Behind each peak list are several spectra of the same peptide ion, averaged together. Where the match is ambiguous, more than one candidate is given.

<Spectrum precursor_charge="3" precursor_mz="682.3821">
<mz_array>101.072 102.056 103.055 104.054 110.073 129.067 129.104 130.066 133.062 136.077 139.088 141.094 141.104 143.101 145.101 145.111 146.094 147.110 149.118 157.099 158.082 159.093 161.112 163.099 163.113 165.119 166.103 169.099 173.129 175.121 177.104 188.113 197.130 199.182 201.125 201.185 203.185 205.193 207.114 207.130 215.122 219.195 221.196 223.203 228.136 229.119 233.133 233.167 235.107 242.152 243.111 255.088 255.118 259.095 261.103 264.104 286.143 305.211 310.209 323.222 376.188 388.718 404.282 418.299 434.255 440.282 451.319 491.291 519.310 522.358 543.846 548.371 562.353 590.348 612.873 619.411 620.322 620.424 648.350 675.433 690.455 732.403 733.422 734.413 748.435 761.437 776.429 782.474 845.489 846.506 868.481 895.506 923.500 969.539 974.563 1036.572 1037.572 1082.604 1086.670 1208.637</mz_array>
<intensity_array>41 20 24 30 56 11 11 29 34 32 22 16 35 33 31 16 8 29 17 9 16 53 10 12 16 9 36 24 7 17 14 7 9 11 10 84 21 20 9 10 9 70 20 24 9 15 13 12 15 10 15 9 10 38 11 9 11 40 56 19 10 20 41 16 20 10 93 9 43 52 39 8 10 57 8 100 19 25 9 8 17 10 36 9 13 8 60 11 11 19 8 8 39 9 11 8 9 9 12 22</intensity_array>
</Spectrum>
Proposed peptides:
1) (itraq8)-VDAWFLDGFAPAK(itraq8), probability 99%
Modifications: an iTRAQ 8-plex tag on the N-terminus and an iTRAQ 8-plex tag on K13
Explained intensity: 34%
Bonds covered: 11 of 12
Source protein: tRNA 5-methylaminomethyl-2-thiouridine biosynthesis bifunctional protein MnmC (mnmC, P77182)
Protein positions: 172-184
Species: Escherichia coli
Stretches of unproven order: D7-G8
Annotation:
| m/z | ion |
|---|---|
| 451.32 | y1 |
| 522.36 | y2 |
| 619.41 | y3 |
| 310.21 | y3++ |
| 690.46 | y4 |
| 404.28 | b1 |
| 519.31 | b2 |
| 590.35 | b3 |
| 776.43 | b4 |
| 923.50 | b5 |
| 1036.57 | b6 |
| 1208.64 | b8 |
| 562.35 | a3 |
| 748.44 | a4 |
| 895.51 | a5 |
| 286.14 | internal LDG |
| 376.19 | internal FLD |
| 159.09 | Imm-W |
| 305.21 | whole tag |
| 620.42 | y3 M+1 |
| 1037.57 | b6 M+1 |

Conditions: Origin (species): Escherichia coli. The method of fragmentation was HCD.